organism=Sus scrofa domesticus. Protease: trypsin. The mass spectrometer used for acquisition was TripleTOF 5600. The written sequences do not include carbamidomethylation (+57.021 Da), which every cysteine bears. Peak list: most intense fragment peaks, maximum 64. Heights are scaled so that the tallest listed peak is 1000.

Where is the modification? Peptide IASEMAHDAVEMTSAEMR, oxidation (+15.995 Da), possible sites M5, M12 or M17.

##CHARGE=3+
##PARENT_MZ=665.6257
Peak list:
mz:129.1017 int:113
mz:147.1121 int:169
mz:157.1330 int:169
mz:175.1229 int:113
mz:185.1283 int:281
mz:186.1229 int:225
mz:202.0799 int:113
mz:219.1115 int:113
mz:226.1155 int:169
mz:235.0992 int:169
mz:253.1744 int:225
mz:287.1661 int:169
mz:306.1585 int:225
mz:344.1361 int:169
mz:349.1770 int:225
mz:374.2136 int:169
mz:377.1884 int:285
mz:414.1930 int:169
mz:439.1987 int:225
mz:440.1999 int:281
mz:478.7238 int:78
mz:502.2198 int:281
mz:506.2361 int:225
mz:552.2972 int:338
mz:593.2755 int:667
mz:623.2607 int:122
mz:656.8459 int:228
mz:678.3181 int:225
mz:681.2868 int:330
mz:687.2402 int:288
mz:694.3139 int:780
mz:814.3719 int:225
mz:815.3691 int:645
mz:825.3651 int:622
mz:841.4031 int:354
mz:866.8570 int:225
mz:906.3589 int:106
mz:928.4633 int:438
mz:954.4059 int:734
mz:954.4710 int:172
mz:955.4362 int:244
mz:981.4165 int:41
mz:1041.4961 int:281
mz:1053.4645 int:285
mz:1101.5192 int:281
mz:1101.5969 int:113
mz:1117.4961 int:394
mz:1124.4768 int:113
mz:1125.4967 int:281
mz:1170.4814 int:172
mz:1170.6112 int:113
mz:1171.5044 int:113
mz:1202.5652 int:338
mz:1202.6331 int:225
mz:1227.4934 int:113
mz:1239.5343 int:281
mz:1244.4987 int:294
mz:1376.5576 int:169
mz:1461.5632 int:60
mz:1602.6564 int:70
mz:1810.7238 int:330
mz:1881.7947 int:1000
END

It is on M5, making the peptide IASEM(ox)AHDAVEMTSAEMR. M5 fits y7 at 825.3651, y8 at 954.4059 and y9 at 1053.4645; the alternative, M12, fails to. y5 at 593.2755, y6 at 694.3139 and y8 at 954.4059 will fit M5 but will not fit M17.

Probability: 99%
Peak annotations: 1881.79 -> y17 | 694.31 -> y6 | 954.41 -> y8 | 593.28 -> y5 | 825.37 -> y7 | 1810.72 -> y16 | 1053.46 -> y9 | 1239.53 -> y11 | 185.13 -> b2 | 306.16 -> y2 | 506.24 -> y4 | 157.13 -> a2